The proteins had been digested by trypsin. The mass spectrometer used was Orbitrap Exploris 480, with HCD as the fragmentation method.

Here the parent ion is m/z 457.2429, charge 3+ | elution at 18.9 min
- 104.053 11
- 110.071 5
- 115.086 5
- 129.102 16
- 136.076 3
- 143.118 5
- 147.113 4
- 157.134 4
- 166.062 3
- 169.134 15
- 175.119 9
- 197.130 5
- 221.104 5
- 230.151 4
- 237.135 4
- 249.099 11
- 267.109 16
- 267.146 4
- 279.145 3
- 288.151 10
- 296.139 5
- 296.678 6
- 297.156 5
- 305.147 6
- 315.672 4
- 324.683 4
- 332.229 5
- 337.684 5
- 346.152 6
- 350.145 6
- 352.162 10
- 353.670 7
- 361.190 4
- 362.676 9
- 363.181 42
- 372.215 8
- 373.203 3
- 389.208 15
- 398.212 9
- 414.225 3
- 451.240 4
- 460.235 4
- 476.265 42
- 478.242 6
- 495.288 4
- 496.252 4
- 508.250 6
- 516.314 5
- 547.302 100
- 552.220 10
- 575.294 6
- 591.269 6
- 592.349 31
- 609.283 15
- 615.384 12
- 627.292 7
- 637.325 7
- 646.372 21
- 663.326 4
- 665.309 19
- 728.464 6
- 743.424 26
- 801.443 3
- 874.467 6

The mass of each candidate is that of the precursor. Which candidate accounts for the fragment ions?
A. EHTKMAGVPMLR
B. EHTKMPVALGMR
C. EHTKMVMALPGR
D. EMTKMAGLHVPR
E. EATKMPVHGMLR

Option B: EHTKMPVALGMR. For the b and y ions, the match counts are 7 for A, 12 for B, 7 for C, 1 for D and 2 for E.

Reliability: almost certain
Fragment annotation:
* 547.30 = y5
* 476.27 = y4
* 363.18 = y3
* 743.42 = y7
* 646.37 = y6
* 267.11 = b2
* 609.28 = b5-H2O
* 169.13 = internal-PV-CO
* 104.05 = M immonium
* 249.10 = b2-H2O
* 288.15 = y2-H2O
* 175.12 = y1
* 362.68 = b6^2
* 372.22 = y7^2
* 627.29 = b5
* 353.67 = b6-H2O^2
* 478.24 = b4-H2O
* 305.15 = b5-H2O^2
* 350.15 = b3-H2O
* 346.15 = y3-NH3
* 874.47 = y8
* 110.07 = H immonium
* 197.13 = internal-PV
* 230.15 = internal-TK
* 451.24 = precursor-H2O^3
* 361.19 = internal-TKM
* 496.25 = b4
* 414.23 = y11^3